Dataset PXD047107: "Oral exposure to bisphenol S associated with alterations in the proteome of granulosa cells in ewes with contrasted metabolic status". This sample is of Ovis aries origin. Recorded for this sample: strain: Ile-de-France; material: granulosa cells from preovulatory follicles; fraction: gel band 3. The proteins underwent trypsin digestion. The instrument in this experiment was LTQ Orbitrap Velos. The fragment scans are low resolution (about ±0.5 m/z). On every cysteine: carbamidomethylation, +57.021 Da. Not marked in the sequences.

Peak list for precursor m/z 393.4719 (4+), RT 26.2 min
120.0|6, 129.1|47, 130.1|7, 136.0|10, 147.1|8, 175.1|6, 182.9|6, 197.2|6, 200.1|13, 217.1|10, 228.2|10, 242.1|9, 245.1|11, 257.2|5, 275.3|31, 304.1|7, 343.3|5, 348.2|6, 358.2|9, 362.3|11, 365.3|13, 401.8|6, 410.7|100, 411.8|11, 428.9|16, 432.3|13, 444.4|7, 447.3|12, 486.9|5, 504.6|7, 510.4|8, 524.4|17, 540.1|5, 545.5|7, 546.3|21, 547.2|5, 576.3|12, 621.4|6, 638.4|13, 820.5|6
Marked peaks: y1+ +K at 147.1; y2+ +K at 275.3; y4+ +GD at 447.3; y5+ +E at 576.3; y6++ +F at 362.3; y7+ +P at 820.5; y7++ at 410.7; b2+ +LK at 242.1; b6+ at 638.4; y1-H2O+ at 129.1; y2-H2O+ at 257.2; y7-H2O++ at 401.8; b6-NH3+ at 621.4; b5+ or y9++ at 524.4; F immonium at 120.0
Suggested sequence: LKGPQNIPFEGDKK (confidence 0.99)
PTMs: none; Elemental formula: C71H115N19O21; Calculated mass: 1569.8515 Da; Precursor error: +4.4 ppm; Intensity explained: 56%; Backbone bonds with an ion: 8 of 13; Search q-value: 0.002; Neutral mass: 1569.858 Da; Order taken from the database: L1-K2, G3-N6, G11-D12